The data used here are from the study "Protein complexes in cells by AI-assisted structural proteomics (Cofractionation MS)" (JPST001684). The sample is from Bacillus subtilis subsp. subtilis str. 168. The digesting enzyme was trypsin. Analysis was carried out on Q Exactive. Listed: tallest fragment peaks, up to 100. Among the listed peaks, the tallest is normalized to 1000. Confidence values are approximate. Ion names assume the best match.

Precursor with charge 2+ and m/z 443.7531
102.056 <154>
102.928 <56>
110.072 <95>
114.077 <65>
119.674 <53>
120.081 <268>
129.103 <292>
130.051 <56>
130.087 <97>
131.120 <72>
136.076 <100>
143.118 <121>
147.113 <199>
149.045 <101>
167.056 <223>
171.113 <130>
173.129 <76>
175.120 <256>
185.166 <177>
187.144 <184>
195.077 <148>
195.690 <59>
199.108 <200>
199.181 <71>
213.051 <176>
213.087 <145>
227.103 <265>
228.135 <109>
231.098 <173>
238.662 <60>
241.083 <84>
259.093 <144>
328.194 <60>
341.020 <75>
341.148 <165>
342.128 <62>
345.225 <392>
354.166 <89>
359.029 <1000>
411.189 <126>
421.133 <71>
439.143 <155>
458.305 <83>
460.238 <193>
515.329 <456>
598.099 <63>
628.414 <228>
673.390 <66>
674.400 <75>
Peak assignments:
y1: 175.120
y3: 345.225
y4: 458.305
y5: 515.329
y6: 628.414
b2: 259.093
y3-NH3: 328.194
b2-H2O: 241.083
b3-H2O: 354.166
b4-H2O: 411.189
a1: 102.056
a2: 231.098
internal-GLG: 228.135
ID: EELGLGLR (0.99)
Modifications: none
Error: -0.4 ppm
Intensity explained: 30%
Bond coverage: 5 of 7
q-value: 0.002
Protein match: DNA-directed RNA polymerase subunit alpha (rpoA, P20429)
Location: 304-311
Species: Bacillus subtilis
Measured neutral mass: 885.492 Da
Order not shown by the fragments: G6-L7